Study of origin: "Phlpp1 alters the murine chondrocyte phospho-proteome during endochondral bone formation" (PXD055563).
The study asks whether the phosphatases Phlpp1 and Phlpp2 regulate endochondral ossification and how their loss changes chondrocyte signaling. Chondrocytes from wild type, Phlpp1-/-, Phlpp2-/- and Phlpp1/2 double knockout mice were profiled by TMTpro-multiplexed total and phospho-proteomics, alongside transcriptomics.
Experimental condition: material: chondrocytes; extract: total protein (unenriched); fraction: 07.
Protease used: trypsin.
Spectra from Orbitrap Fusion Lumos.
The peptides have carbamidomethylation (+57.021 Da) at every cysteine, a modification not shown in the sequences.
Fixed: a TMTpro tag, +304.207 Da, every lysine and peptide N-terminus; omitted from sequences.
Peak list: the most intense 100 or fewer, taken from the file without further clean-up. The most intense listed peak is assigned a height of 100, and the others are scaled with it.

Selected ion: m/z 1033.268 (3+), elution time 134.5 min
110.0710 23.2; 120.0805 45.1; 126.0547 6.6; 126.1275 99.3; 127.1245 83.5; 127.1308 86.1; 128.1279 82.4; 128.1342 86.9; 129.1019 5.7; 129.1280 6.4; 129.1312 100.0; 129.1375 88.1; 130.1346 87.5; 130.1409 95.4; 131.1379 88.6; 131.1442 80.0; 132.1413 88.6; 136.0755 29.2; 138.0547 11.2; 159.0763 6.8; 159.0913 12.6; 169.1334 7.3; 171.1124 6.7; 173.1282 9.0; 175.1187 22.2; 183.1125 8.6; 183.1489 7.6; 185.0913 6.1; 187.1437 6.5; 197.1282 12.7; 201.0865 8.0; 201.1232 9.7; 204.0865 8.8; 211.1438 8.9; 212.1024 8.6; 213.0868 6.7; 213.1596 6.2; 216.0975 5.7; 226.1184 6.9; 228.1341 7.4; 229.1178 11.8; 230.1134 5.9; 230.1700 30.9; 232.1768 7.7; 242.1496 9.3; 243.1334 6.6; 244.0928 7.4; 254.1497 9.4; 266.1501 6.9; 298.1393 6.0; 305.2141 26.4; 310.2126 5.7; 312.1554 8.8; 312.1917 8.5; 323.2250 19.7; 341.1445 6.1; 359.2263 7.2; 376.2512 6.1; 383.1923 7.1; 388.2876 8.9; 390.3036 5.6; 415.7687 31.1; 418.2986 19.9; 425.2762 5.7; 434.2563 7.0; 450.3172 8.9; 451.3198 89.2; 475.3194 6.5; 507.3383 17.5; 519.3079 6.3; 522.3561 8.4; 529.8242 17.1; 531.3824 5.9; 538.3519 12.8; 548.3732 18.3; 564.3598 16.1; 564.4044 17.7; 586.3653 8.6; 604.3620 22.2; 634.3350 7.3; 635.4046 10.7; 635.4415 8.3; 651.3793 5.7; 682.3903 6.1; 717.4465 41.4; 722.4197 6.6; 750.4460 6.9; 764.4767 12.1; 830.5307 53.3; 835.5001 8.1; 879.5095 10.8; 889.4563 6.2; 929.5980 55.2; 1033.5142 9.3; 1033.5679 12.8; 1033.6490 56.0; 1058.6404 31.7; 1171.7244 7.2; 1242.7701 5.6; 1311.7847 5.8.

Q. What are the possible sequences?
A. AVELLVELASLQTSFVTLDEAIK (confidence 0.99)

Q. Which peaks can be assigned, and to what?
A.
- imm. F, 120.0805
- reporter, 126.1275
- reporter, 127.1245
- reporter, 127.1308
- reporter, 128.1279
- reporter, 128.1342
- reporter, 129.1280
- reporter, 129.1312
- reporter, 129.1375
- reporter, 130.1346
- reporter, 130.1409
- reporter, 131.1379
- reporter, 131.1442
- reporter, 132.1413
- tag ion, 305.2141
- b(1), 376.2512
- y(1), 451.3198
- b(2), 475.3194
- y(2), 564.4044
- b(3), 604.3620
- y(3), 635.4415
- b(4), 717.4465
- y(4), 764.4767
- b(5), 830.5307
- y(5), 879.5095
- b(6), 929.5980
- b(7), 1058.6404
- b(8), 1171.7244
- b(9), 1242.7701
- b(10)-H2O, 1311.7847